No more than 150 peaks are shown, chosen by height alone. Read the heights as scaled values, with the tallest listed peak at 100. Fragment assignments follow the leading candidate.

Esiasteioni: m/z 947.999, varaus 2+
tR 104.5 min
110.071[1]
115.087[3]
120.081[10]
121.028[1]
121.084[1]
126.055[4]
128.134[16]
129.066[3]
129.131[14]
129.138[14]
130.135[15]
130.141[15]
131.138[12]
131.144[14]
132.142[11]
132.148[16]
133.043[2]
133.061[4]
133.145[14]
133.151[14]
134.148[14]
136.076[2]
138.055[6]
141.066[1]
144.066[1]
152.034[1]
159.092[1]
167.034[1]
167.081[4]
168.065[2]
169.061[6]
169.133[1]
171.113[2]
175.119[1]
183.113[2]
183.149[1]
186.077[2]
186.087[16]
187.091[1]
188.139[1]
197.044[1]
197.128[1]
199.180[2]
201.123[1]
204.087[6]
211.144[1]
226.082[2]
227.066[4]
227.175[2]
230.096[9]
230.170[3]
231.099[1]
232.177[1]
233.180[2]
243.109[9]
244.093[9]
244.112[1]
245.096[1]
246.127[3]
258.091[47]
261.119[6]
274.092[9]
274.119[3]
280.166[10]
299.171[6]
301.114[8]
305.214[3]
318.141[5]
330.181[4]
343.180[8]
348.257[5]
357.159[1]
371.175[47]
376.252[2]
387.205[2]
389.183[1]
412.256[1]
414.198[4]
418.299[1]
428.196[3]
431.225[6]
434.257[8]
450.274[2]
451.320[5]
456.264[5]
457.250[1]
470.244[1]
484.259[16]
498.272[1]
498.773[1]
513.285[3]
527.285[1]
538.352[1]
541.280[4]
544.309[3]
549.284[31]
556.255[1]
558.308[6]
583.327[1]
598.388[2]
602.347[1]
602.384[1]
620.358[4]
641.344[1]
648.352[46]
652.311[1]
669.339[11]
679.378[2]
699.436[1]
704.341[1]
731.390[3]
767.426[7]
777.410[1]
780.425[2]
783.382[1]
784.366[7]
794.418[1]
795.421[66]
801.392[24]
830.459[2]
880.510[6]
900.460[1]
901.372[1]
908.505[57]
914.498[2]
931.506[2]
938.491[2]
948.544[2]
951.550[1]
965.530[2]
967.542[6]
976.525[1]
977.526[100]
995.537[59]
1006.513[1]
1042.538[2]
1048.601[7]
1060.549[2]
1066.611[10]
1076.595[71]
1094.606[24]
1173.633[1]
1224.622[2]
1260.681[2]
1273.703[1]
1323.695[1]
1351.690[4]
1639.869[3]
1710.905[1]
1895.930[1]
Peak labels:
261.119 y2
318.141 y3
431.225 y4
544.309 y5
704.341 y6
801.392 y7
900.460 y8
434.257 b1
549.284 b2
648.352 b3
795.421 b4
908.505 b5
995.537 b6
1094.606 b7
1351.690 b9
243.109 y2-H2O
244.093 y2-NH3
301.114 y3-NH3
414.198 y4-NH3
527.285 y5-NH3
784.366 y7-NH3
777.410 b4-H2O
977.526 b6-H2O
1076.595 b7-H2O
620.358 a3
767.426 a4
880.510 a5
967.542 a6
1066.611 a7
1323.695 a9
169.133 internal VP-CO
171.113 internal LG
183.113 internal LS-H2O
186.087 internal GQ
197.128 internal VP
199.180 internal IL-CO
201.123 internal LS
227.175 internal IL
230.096 internal PC(+57.02)-CO
258.091 internal PC(+57.02)
299.171 internal LGQ
357.159 internal VPC(+57.02)
371.175 internal PC(+57.02)I
387.205 internal C(+57.02)IL
412.256 internal ILGQ
470.244 internal VPC(+57.02)I
484.259 internal PC(+57.02)IL
541.280 internal PC(+57.02)ILG
669.339 internal PC(+57.02)ILGQ
120.081 immonium F
133.043 immonium C(cam)
305.214 whole tag
128.134 reporter ion
129.131 reporter ion
129.138 reporter ion
130.135 reporter ion
130.141 reporter ion
131.138 reporter ion
131.144 reporter ion
132.142 reporter ion
132.148 reporter ion
133.145 reporter ion
133.151 reporter ion
134.148 reporter ion
121.084 immonium F isotope
187.091 internal GQ isotope
231.099 internal PC(+57.02)-CO isotope
244.112 y2-H2O isotope
245.096 y2-NH3 isotope
Call: (+304.21)-EDVFLSVPC(+57.02)ILGQN (99%)
PTMs: a TMTpro tag on the N-terminus and carbamidomethylation on C9; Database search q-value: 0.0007; Measured neutral mass: 1893.983 Da; Termini: one end was not made by the enzyme

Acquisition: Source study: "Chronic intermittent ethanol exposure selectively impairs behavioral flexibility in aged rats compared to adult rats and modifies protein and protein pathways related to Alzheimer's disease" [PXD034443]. The biological source of the sample is Rattus norvegicus. Sample conditions: material: hippocampus; time: aged (70 weeks old at start); tmt mix: ethanol gavage and water gavage rats; fraction: 17. Cleaved with trypsin. Measurements were performed with Q Exactive HF as the instrument.